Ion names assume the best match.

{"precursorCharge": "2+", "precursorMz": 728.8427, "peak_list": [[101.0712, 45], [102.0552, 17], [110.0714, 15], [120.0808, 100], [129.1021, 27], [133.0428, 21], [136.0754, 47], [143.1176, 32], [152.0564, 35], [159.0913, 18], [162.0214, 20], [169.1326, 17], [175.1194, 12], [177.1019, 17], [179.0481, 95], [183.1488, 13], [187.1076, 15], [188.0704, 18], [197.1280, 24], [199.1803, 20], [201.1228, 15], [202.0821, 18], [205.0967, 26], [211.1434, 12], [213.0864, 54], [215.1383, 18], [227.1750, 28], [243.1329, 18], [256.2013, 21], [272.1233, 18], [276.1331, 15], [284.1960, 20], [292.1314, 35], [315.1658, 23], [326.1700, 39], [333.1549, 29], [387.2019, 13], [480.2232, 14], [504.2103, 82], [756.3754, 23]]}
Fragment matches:
- y1 +C(+57.02), 179.0481
- y2 +I, 292.1314
- y4 +PD, 504.2103
- b2 +GF, 205.0967
- b3 +Q, 333.1549
- b4 +F, 480.2232
- a2, 177.1019
- LPD internal, 326.1700
- imm Q, 101.0712
- imm F, 120.0808
- imm C(cam), 133.0428
Rank 1: GFQFVSSSLPDIC(+57.02), 99%
Elemental formula: C65H97N15O21S
Share of listed intensity explained: 44%
Bonds covered: 6 of 12
Protein: CCHC-type zinc finger nucleic acid binding protein (Cnbp, P53996)
Species: Mus musculus
Termini: one end was not made by the enzyme

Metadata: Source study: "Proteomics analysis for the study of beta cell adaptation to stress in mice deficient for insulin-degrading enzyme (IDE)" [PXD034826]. The sample comes from Mus musculus. Experimental condition: strain: NOD; material: pancreatic islets. Proteins were digested with trypsin. Instrument for these spectra: timsTOF. Where isotope peaks gave a fragment's charge, it was converted to its singly charged m/z.